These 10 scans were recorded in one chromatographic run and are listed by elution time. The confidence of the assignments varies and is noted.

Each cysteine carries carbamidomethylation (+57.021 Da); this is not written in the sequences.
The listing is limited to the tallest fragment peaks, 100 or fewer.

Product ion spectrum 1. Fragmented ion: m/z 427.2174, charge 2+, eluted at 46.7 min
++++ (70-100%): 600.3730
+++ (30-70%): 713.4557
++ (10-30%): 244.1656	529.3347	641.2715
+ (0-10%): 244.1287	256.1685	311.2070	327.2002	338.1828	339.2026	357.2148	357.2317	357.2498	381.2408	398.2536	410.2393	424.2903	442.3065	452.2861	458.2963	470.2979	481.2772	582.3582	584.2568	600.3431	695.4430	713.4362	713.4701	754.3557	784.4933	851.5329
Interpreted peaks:
338.1828 → y2 +YR
584.2568 → y4 +MD
641.2715 → y5 +G
754.3557 → y6 +L
Possible identities:
* VLGMDYR (90%)
Formula: C37H60N10O11S
Backbone bonds with an ion: 4 of 6
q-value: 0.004
Measured neutral mass: 852.420 Da

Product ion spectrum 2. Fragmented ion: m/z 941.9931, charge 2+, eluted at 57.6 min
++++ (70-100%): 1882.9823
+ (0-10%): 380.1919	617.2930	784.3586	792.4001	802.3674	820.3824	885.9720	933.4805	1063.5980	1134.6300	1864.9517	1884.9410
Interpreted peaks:
1063.5980 → y11
1134.6300 → y12 +A
820.3824 → b8
380.1919 → b4-H2O
802.3674 → b8-H2O
933.4805 → p-NH3++
1882.9823 → p
Possible identities:
* NPSVSYTAPGAGVVSAIHR (60%)
* another sequence or form (40%)
Measured neutral mass: 1881.972 Da

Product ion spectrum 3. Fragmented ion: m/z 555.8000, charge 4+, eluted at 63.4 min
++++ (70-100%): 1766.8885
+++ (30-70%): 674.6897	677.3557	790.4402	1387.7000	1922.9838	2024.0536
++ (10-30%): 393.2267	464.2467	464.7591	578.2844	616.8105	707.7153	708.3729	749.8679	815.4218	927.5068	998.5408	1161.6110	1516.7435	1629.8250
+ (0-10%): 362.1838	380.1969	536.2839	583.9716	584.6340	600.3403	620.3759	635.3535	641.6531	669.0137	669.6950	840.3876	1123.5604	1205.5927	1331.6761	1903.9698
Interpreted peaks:
464.2467 → y4
578.2844 → y5 +N
677.3557 → y6 +V
790.4402 → y7 +L
927.5068 → y8 +H
998.5408 → y9 +A
1161.6110 → y10 +Y
1387.7000 → y12 +PE
1516.7435 → y13 +E
1629.8250 → y14 +I
815.4218 → y14++
1766.8885 → y15 +H
1922.9838 → y17 +GV
641.6531 → y17+++
674.6897 → y18+++ +V
707.7153 → y19+++ +V
749.8679 → y13-H2O++
362.1838 → HIE-H2O internal
380.1969 → HIE internal
393.2267 → VGVH internal
Possible identities:
* VVVGVHIEPEYAHLVNTSTR (99%)
Formula: C99H158N28O30
Backbone bonds with an ion: 14 of 19
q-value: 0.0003
Measured neutral mass: 2219.171 Da

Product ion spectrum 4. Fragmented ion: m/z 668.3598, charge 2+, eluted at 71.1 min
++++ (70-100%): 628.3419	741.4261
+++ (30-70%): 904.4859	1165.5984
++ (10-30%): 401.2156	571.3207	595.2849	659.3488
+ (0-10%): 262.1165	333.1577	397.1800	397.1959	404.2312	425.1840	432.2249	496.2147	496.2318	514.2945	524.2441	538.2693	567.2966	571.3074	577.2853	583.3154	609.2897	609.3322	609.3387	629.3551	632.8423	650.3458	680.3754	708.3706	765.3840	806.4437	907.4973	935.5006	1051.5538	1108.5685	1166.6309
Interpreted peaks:
401.2156 → y3 +PER
514.2945 → y4 +L
571.3207 → y5 +G
628.3419 → y6 +G
741.4261 → y7 +I
904.4859 → y8 +Y
1051.5538 → y9 +F
1108.5685 → y10 +G
1165.5984 → y11 +G
632.8423 → y12++ +V
432.2249 → b5
595.2849 → b6 +Y
708.3706 → b7 +I
765.3840 → b8 +G
935.5006 → b10 +GL
577.2853 → b6-H2O
404.2312 → a5
680.3754 → a7
907.4973 → a10
659.3488 → p-H2O++
262.1165 → GGF internal
425.1840 → GGFY internal
Possible identities:
* AVGGFYIGGLPER (99%)
Formula: C62H94N16O17
Backbone bonds with an ion: 10 of 12
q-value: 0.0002
Measured neutral mass: 1334.705 Da

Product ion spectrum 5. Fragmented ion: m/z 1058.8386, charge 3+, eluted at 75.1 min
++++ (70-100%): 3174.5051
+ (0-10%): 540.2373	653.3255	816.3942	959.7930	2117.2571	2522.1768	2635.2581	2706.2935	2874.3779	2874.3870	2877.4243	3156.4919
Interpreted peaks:
2522.1768 → y21
2635.2581 → y22 +I
2706.2935 → y23 +A
2874.3870 → y25 +PA
540.2373 → b7
653.3255 → b8 +I
816.3942 → b9 +Y
3174.5051 → p
Possible identities:
* GGGEPAAIYFDNSQTGWYLGMDKDGQLKR (60%)
* another sequence or form (40%)
Measured neutral mass: 3173.494 Da

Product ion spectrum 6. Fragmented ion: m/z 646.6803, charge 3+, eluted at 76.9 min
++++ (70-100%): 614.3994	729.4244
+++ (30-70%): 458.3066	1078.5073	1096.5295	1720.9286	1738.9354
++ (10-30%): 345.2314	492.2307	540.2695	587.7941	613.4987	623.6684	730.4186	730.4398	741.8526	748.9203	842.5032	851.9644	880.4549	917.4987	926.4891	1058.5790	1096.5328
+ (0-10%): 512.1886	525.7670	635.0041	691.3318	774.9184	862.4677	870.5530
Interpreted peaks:
458.3066 → y4
614.3994 → y6 +GV
729.4244 → y7 +D
842.5032 → y8 +I
1058.5790 → y10 +SE
748.9203 → y14++
1738.9354 → y16 +EI
880.4549 → b8
1096.5295 → b10 +SE
691.3318 → b13++ +IDG
1720.9286 → y16-H2O
1078.5073 → b10-H2O
Possible identities:
* AQEISHTLSEIDGVLVAR (90%)
Formula: C83H140N24O29
Backbone bonds with an ion: 8 of 17
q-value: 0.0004
Measured neutral mass: 1937.019 Da

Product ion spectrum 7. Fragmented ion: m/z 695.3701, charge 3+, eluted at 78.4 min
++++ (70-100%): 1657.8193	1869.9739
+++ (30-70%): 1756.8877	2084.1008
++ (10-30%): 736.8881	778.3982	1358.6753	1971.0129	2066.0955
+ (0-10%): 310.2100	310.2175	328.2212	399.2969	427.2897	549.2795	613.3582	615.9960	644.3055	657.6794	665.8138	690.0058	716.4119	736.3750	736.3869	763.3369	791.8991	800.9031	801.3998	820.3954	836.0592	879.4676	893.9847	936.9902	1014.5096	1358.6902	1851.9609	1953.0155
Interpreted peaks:
778.3982 → y8
1014.5096 → y10 +HV
1358.6753 → y13 +GWT
736.3750 → y14++ +I
800.9031 → y15++ +E
1657.8193 → y16 +G
1756.8877 → y17 +V
1869.9739 → y18 +L
1971.0129 → y19 +T
657.6794 → y19+++
328.2212 → b3 +LTL
427.2897 → b4 +V
613.3582 → b6 +GE
549.2795 → y11-H2O++
791.8991 → y15-H2O++
820.3954 → y16-H2O++
1851.9609 → y18-H2O
1953.0155 → y19-H2O
310.2100 → b3-H2O
399.2969 → a4
2084.1008 → p
801.3998 → y15++ M+1
Possible identities:
* LTLVGEIGWTHVGGLESTSK (90%)
Formula: C93H150N24O30
Backbone bonds with an ion: 9 of 19
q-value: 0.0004
Measured neutral mass: 2083.088 Da

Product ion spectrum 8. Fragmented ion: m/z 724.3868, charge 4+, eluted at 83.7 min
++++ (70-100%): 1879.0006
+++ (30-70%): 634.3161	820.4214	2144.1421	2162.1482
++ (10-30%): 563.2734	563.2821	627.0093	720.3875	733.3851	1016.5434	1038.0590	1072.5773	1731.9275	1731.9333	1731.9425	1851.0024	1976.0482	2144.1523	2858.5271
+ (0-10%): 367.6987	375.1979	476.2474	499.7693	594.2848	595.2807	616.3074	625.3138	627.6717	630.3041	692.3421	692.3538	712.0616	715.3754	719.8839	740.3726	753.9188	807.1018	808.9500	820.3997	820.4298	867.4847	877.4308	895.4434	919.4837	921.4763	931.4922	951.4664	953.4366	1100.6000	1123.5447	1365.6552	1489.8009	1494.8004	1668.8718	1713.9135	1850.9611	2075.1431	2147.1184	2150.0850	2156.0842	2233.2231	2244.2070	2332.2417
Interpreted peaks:
375.1979 → y3 +AER
476.2474 → y4 +T
563.2821 → y5 +S
634.3161 → y6 +A
733.3851 → y7 +V
820.4214 → y8 +S
919.4837 → y9 +V
1016.5434 → y10 +P
808.9500 → b15++
1731.9275 → b16 +D
1879.0006 → b17 +F
627.0093 → b17+++
1976.0482 → b18 +P
2075.1431 → b19 +V
1038.0590 → b19++
2162.1482 → b20 +S
2332.2417 → b22 +VA
807.1018 → b23+++ +S
616.3074 → y6-H2O
715.3754 → y7-H2O
499.7693 → y10-H2O++
1713.9135 → b16-H2O
931.4922 → b17-NH3++
2144.1421 → b20-H2O
1072.5773 → b20-H2O++
2244.2070 → b21-NH3
1851.0024 → a17
719.8839 → p-H2O++++
Possible identities:
* LQGEHTLSLKPGEILDFPVSVASTAER (90%)
Formula: C128H208N34O42
Backbone bonds with an ion: 10 of 26
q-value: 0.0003
Measured neutral mass: 2893.518 Da

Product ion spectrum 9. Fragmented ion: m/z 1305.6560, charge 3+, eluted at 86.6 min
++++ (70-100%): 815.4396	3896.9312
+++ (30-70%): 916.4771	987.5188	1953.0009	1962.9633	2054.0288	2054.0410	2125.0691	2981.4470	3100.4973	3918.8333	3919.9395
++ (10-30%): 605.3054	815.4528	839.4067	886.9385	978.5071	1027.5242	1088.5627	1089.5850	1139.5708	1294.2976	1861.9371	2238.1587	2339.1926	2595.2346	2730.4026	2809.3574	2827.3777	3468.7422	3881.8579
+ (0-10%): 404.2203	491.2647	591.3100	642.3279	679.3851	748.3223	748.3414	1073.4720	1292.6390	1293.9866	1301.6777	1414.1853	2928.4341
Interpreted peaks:
404.2203 → y3 +QTR
491.2647 → y4 +S
605.3054 → y5 +N
815.4396 → y7 +PI
916.4771 → y8 +T
987.5188 → y9 +A
1088.5627 → y10 +T
1953.0009 → y18
2054.0410 → y19 +T
1027.5242 → y19++
2125.0691 → y20 +A
2238.1587 → y21 +I
2339.1926 → y22 +T
748.3223 → b8
1073.4720 → b11 +PNN
1861.9371 → b18
1962.9633 → b19 +T
2827.3777 → b27
2928.4341 → b28 +T
3100.4973 → b30 +AT
2595.2346 → b25-H2O
2809.3574 → b27-H2O
2981.4470 → b29-H2O
Possible identities:
* LGMSSANSPNNLYNLTIATPTSTTYTLTATPINSQTR (90%)
Formula: C167H272N46O60S
Backbone bonds with an ion: 14 of 36
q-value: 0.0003
Measured neutral mass: 3913.946 Da

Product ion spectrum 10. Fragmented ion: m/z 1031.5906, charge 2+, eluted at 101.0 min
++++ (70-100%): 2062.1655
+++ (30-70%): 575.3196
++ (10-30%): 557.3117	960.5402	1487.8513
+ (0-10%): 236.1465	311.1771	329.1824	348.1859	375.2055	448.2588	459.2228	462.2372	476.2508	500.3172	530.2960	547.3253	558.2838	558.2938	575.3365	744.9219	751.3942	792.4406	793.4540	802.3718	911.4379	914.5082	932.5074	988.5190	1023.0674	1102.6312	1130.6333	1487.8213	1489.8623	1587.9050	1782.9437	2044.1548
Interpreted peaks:
792.4406 → y8
960.5402 → y10 +PA
1130.6333 → y12 +GI
1487.8513 → y15 +PLF
329.1824 → b3 +QSL
476.2508 → b4 +F
575.3196 → b5 +V
1102.6312 → b10
459.2228 → b4-NH3
557.3117 → b5-H2O
558.2938 → b5-NH3
914.5082 → b8-H2O
448.2588 → a4
547.3253 → a5
1023.0674 → p-NH3++
2062.1655 → p
Possible identities:
* QSLFVPLFGIPAATVTATTK (90%)
Formula: C97H156N22O27
Backbone bonds with an ion: 6 of 19
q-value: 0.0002
Measured neutral mass: 2061.167 Da

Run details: The protein sample was treated with trypsin for digestion. For these measurements the instrument was timsTOF HT.